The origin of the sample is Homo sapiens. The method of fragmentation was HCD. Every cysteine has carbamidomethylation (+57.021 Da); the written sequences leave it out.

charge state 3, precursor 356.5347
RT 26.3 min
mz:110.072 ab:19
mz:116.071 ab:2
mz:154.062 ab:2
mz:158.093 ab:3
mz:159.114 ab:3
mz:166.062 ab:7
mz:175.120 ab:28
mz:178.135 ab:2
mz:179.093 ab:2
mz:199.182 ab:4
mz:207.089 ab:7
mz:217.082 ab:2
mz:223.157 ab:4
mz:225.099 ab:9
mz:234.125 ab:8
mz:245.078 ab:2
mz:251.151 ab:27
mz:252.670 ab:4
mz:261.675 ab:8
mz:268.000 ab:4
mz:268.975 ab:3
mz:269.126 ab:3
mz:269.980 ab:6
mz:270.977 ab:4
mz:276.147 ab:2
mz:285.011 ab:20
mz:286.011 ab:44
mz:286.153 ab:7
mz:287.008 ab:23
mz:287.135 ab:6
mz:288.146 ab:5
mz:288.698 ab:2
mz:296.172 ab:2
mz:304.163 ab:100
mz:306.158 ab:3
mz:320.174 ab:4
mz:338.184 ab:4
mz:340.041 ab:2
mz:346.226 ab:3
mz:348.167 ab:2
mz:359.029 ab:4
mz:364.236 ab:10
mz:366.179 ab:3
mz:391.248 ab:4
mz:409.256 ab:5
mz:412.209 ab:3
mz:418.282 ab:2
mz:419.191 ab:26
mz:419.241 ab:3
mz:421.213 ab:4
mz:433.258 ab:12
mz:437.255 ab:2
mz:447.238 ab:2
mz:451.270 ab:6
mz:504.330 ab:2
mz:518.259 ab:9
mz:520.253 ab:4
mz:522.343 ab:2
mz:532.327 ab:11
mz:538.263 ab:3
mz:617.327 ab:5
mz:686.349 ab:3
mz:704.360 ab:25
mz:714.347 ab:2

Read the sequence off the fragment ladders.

The 3+ precursor at m/z 356.5347 corresponds to a neutral mass of 1066.582 Da.

For the y series, read from the C-terminus and start from water plus a proton (19.018):
y1 175.120: +156.102 = R
y2 304.163: +129.043 = E
y3 419.191: +115.028 = D
y4 518.259: +99.068 = V
y5 617.327: +99.068 = V
y6 704.360: +87.033 = S
Subtracting the last y ion from MH+: 363.23 = an unresolved gap

Stepping through the b ions from the N-terminus, beginning from a proton (1.007):
b? 364.236: +363.229 = an unresolved gap
b? 451.270: +87.034 = S

From these steps alone: [gap 363.229]SVVDER.

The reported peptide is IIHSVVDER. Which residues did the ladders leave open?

363.229 = IIH (calculated 363.227)
Its calculated mass is 1066.577 Da, and the precursor gives 1066.582.

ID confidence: 0.99
Annotation: {"imm. H": 110.072, "y1-NH3": 158.093, "y1": 175.120, "a2": 199.182, "int. HS-H2O": 207.089, "int. DE-CO": 217.082, "int. IH-CO": 223.157, "int. HS": 225.099, "int. DE": 245.078, "int. IH": 251.151, "y2-H2O": 286.153, "y2-NH3": 287.135, "y2": 304.163, "int. IHS-H2O": 320.174, "int. IHS": 338.184, "b3-H2O": 346.226, "b3": 364.236, "y7-H2O(2+)": 412.209, "y3": 419.191, "y7(2+)": 421.213, "b4-H2O": 433.258, "int. IHSV": 437.255, "b8(2+)": 447.238, "b4": 451.270, "y4": 518.259, "b5-H2O": 532.327, "y5": 617.327, "y6-H2O": 686.349, "y6": 704.360}